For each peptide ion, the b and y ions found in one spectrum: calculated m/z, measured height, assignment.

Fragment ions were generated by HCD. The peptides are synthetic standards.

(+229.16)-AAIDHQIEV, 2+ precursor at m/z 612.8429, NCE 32
360.213 1 y3
369.211 18 b5++
372.244 1 b2
433.240 100 b6++
485.328 2 b3
489.782 21 b7++
554.303 21 b8++
600.355 16 b4
737.414 15 b5
865.473 3 b6

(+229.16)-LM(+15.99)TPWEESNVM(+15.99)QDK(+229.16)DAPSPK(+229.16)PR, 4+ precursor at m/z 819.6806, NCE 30
175.119 3 y1
272.172 4 y2
343.254 9 b1
363.745 2 y4++
455.787 7 y6++
485.301 13 y9+++
490.290 6 b2
491.306 100 y7++
548.819 1 y8++
566.330 2 y11+++
591.337 16 b3
615.342 1 y12+++
648.364 1 y13+++
686.379 1 y14+++
715.389 4 y15+++
726.482 3 y4
727.448 9 y9++
758.404 2 y16+++
784.962 4 y10++
801.418 1 y17+++
848.991 5 y11++
874.469 16 b5
895.795 4 y19+++
910.567 8 y6
922.509 7 y12++
929.478 1 y20+++
972.043 2 y13++
978.489 1 y21+++
981.604 10 y7
1003.512 7 b6
1029.064 2 y14++
1034.535 2 b21+++
1072.580 2 y15++
1132.555 4 b7
1148.056 10 b15++
1201.623 2 y17++
1219.587 2 b8
1333.630 3 b9
1343.189 1 y19++

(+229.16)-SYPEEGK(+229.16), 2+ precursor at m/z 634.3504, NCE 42
317.202 100 b1
376.276 37 y1
433.297 39 y2
480.266 58 b2
562.340 34 y3
691.382 11 y4
706.361 10 b4
788.435 93 y5
835.404 11 b5
951.498 19 y6

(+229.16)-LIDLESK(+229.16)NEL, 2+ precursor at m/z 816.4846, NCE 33
343.254 80 b1
456.338 39 b2
571.365 100 b3
629.395 17 b7++
684.449 15 b4
686.416 22 b8++
732.445 8 y4
750.937 56 b9++
813.492 31 b5
819.477 34 y5
900.524 6 b6
948.520 13 y6
1061.604 40 y7
1176.631 25 y8
1289.715 22 y9

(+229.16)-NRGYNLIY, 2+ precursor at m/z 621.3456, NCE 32
182.081 17 y1
295.165 10 y2
344.213 1 b1
360.703 2 b4++
417.725 37 b5++
474.267 100 b6++
500.314 4 b2
522.292 2 y4
530.809 83 b7++
557.336 1 b3
720.399 2 b4
834.442 19 b5
947.526 33 b6
1060.610 6 b7

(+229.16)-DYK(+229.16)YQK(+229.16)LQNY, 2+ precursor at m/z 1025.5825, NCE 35
182.081 6 y1
345.197 85 b1
508.260 11 b2
757.453 100 b6++
771.956 19 y8++
813.995 52 b7++
853.488 62 y9++
865.518 38 b3
878.024 50 b8++
894.525 30 y5
935.046 36 b9++
1022.583 19 y6
1028.582 22 b4
1156.640 25 b5
1185.646 20 y7

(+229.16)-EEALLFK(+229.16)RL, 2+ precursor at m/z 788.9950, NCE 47
288.203 13 y2
359.213 71 b1
488.255 94 b2
545.371 1 y7++
559.292 100 b3
645.397 7 b7++
672.377 75 b4
785.461 33 b5
792.529 8 y4
905.613 6 y5
932.529 9 b6
1018.697 2 y6
1089.735 8 y7
1218.777 6 y8

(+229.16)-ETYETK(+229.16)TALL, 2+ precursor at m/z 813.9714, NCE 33
245.186 3 y2
359.213 32 b1
460.260 13 b2
605.840 27 b6++
623.324 9 b3
634.869 2 y9++
656.363 37 b7++
691.882 100 b8++
748.424 95 b9++
752.366 20 b4
774.529 9 y5
853.414 8 b5
875.576 14 y6
1004.619 7 y7
1167.682 9 y8
1268.730 11 y9

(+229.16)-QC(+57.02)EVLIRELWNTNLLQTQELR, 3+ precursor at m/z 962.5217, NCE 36
175.119 79 y1
288.203 100 y2
358.229 44 b1
417.246 9 y3
518.259 12 b2
545.304 11 y4
564.823 25 b7++
608.338 4 y10++
629.345 26 b8++
646.352 30 y5
647.302 40 b3
685.887 21 b9++
746.370 56 b4
758.399 4 y12++
774.410 33 y6
778.926 18 b10++
835.948 28 b11++
859.455 70 b5
886.472 19 b12++
887.495 47 y7
943.493 91 b13++
957.513 70 y15++
972.539 37 b6
1000.035 68 b14++
1014.055 11 y16++
1056.577 53 b15++
1070.597 14 y17++
1114.621 30 y9
1120.131 33 y18++
1120.607 63 b16++
1171.130 11 b17++
1184.653 14 y19++
1215.669 35 y10
1235.160 12 b18++
1257.682 4 b8
1264.668 49 y20++
1299.681 30 b19++
1329.712 56 y11
1356.223 33 b20++
1370.766 7 b9
1515.791 23 y12
1628.875 11 y13
1757.918 11 y14

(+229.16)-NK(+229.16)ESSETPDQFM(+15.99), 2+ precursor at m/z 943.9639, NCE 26
166.053 5 y1
313.122 17 y2
441.180 7 y3
567.314 3 b6++
617.838 13 b7++
653.260 35 y5
723.877 79 b9++
754.308 9 y6
787.907 66 b10++
830.514 5 b3
861.441 100 b11++
970.382 3 y8
1133.620 11 b6
1234.668 23 b7
1446.748 4 b9